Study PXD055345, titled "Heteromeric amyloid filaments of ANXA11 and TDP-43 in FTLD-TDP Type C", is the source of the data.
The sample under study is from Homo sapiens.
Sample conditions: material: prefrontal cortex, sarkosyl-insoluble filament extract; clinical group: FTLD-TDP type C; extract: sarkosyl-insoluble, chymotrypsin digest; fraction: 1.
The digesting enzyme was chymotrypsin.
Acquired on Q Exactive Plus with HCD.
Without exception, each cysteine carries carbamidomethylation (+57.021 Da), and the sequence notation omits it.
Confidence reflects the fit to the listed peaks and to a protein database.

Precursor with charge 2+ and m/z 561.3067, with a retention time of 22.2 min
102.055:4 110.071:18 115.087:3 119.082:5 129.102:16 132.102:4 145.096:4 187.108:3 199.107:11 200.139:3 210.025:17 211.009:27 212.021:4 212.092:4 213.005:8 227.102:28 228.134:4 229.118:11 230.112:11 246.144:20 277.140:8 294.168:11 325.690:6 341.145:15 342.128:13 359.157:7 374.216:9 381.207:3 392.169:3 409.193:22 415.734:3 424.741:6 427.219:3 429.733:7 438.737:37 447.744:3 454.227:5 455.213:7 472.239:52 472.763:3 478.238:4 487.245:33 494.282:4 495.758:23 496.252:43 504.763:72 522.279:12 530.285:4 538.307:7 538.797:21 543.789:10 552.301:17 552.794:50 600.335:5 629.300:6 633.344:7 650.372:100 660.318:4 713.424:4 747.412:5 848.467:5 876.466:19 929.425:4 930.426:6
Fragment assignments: 132.102 y1 | 246.144 y2 | 472.239 y4 | 600.335 y5 | 713.424 y6 | 294.168 b2 | 409.193 b3 | 522.279 b4 | 650.372 b5 | 325.690 b5++ | 374.216 b6++ | 876.466 b7 | 438.737 b7++ | 495.758 b8++ | 228.134 y2-H2O | 229.118 y2-NH3 | 454.227 y4-H2O | 455.213 y4-NH3 | 277.140 b2-NH3 | 392.169 b3-NH3 | 633.344 b5-NH3 | 429.733 b7-H2O++ | 487.245 b8-NH3++ | 494.282 a4 | 848.467 a7 | 552.301 precursor-H2O++ | 552.794 precursor-NH3++ | 199.107 internal PE-CO | 227.102 internal PE | 341.145 internal PEN | 102.055 imm E | 110.071 imm H
Match: HRDLKPENL
Probability correct: 40%
Alternative assignments: HRDIKPENI (40%); HRDIKPENL (15%); HRDLKPENI (5%)
Precursor neutral mass: 1120.599 Da